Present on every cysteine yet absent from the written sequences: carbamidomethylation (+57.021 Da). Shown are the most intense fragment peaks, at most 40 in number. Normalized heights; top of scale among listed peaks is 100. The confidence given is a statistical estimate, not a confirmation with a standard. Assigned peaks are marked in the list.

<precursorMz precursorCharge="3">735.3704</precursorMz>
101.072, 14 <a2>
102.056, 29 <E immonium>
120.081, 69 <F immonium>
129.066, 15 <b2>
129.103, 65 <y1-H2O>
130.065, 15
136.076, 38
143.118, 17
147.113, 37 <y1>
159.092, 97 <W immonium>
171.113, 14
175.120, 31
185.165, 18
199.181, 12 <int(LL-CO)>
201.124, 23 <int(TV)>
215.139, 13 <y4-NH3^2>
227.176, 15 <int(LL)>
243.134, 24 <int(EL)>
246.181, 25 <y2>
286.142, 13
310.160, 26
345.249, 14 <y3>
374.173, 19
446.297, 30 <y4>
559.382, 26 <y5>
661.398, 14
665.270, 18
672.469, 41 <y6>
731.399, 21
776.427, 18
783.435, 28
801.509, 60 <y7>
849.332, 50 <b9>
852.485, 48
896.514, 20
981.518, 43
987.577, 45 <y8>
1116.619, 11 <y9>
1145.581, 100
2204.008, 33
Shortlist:
1) AGAFESNGDPAAEWELLTVVK [confident, 99%]
Precursor error: +4.4 ppm; Intensity explained: 57%; Bonds covered: 11 of 20; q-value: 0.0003; Protein: Intraflagellar transport protein 140 (Tb10.61.2260, Q388F5); Residues: 432-452; Organism: Trypanosoma brucei; Measured neutral mass: 2203.089 Da; Residues whose order the peaks leave open: A1-G2, A3-D9, P10-A12

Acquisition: Biological source: Trypanosoma brucei. Sample conditions: material: cells; time: bloodstream form. Proteins were subjected to digestion with trypsin. Acquisition instrument: Q Exactive. Peaks come from MaxQuant's processed lists, in which most multiply charged fragments are given as 1+.